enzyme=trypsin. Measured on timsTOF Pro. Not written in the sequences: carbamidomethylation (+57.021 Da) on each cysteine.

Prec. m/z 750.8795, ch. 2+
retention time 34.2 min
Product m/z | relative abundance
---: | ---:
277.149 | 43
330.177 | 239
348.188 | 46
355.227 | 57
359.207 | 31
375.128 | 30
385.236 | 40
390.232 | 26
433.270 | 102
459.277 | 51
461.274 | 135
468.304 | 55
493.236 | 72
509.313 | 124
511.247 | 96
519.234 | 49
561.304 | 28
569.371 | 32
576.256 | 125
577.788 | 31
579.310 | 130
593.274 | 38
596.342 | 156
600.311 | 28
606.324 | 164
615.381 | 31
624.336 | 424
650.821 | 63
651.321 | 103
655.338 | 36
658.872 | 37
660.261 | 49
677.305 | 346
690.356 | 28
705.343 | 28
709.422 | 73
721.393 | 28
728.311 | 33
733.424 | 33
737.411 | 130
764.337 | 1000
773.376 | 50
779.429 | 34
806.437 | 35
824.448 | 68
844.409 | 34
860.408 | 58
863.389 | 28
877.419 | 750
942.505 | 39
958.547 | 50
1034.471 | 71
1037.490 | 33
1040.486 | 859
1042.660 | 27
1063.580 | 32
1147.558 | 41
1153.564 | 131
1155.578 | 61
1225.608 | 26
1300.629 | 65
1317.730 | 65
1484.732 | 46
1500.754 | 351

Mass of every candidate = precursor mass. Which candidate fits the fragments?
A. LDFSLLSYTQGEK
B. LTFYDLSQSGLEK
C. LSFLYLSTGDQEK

LSFLYLSTGDQEK, labeled C. Matching b and y ions: 1 for A, 1 for B and 15 for C.

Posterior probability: 0.99
Peak assignments:
m/z 519.23: y4
m/z 576.26: y5
m/z 677.31: y6
m/z 764.34: y7
m/z 877.42: y8
m/z 1040.49: y9
m/z 1153.56: y10
m/z 1300.63: y11
m/z 650.82: y11^2
m/z 348.19: b3
m/z 461.27: b4
m/z 624.34: b5
m/z 737.41: b6
m/z 824.45: b7
m/z 1225.61: b11
m/z 860.41: y8-17
m/z 330.18: b3-18
m/z 606.32: b5-18
m/z 806.44: b7-18
m/z 596.34: a5
m/z 709.42: a6
m/z 1500.75: p
m/z 511.25: internal-SFLY